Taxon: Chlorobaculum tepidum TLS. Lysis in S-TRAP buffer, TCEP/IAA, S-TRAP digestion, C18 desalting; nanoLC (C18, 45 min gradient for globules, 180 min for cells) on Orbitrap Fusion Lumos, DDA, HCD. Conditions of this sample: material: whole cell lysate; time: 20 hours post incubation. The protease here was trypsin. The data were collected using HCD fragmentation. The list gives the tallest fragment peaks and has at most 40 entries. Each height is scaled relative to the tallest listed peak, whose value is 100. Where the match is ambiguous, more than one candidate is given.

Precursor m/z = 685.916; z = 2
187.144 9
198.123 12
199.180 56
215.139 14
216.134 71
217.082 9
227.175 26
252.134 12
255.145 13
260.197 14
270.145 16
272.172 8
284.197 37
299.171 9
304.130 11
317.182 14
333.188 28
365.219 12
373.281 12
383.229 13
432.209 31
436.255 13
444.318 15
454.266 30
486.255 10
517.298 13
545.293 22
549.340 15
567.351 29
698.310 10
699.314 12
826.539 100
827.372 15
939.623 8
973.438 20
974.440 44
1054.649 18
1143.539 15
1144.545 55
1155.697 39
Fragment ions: [(260.197, "y2"), (373.281, "y3"), (444.318, "y4"), (826.539, "y8"), (939.623, "y9"), (1054.649, "y10"), (1155.697, "y11"), (216.134, "b2"), (317.182, "b3"), (432.209, "b4"), (545.293, "b5"), (198.123, "b2-H2O"), (299.171, "b3-H2O"), (517.298, "a5"), (187.144, "internal-TI-CO"), (199.180, "internal-LL-CO"), (215.139, "internal-TI"), (217.082, "internal-TD"), (227.175, "internal-LL"), (252.134, "internal-PAT-H2O"), (270.145, "internal-PAT"), (383.229, "internal-IPAT"), (454.266, "internal-PATIA"), (567.351, "internal-PATIAL")]
What it could be:
1. SKTDIPATIALLK: 99%
PTMs: none; Chemical formula: C62H111N15O19; Calculated monoisotopic mass: 1369.8181 Da; Explained intensity: 65%; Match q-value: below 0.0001; Protein match: Peptidyl-prolyl cis-trans isomerase SurA (surA, Q8KAA2); Position in protein: 292-304; Residues the ladder does not order: S1-K2, P6-I9, L12-K13